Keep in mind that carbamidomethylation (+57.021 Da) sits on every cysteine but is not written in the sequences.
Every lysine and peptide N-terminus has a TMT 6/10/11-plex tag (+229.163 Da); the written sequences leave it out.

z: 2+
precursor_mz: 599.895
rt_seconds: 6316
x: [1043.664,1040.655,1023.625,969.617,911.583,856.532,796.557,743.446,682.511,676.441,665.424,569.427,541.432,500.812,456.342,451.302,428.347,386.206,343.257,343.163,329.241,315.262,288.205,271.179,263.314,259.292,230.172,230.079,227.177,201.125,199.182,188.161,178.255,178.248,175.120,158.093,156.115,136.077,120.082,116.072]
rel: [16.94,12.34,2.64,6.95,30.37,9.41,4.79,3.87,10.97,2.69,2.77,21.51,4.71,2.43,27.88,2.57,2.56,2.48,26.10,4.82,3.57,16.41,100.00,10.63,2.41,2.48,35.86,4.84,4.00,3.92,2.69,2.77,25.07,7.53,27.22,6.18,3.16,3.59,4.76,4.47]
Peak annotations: 175.120 is y1, 288.205 is y2, 743.446 is y6, 856.532 is y7, 343.257 is b1, 456.342 is b2, 569.427 is b3, 682.511 is b4, 796.557 is b5, 911.583 is b6, 158.093 is y1-NH3, 271.179 is y2-NH3, 386.206 is y3-NH3, 315.262 is a1, 428.347 is a2, 541.432 is a3, 199.182 is int LL-CO, 227.177 is int LL, 230.079 is int ND, 343.163 is int IND, 230.172 is cleaved tag
Suggested sequence: ILLINDLR, probability 0.99
Modified residues: only the fixed ones; Elemental formula: C52[13C]4H100N13[15N]O14; Calculated monoisotopic mass: 1197.7648 Da; Intensity explained: 76%; Bonds covered: 7 of 7; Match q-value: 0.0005; From protein: DUF1836 domain-containing protein (Dhaf_2901, B8FYK1); Measured neutral mass: 1197.775 Da; Cleavage: one end was not made by the enzyme

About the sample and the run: The biological material was derived from Desulfitobacterium hafniense DCB-2. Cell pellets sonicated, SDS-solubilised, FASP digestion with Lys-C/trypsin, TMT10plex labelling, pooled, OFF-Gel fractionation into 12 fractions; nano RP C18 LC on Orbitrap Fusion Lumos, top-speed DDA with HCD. Conditions of this sample: strain: DCB-2; material: cells; extract: OFF-Gel peptide fraction; fraction: 04. The digest was prepared with trypsin. The spectra come from Orbitrap Fusion Lumos, and fragmentation was by HCD.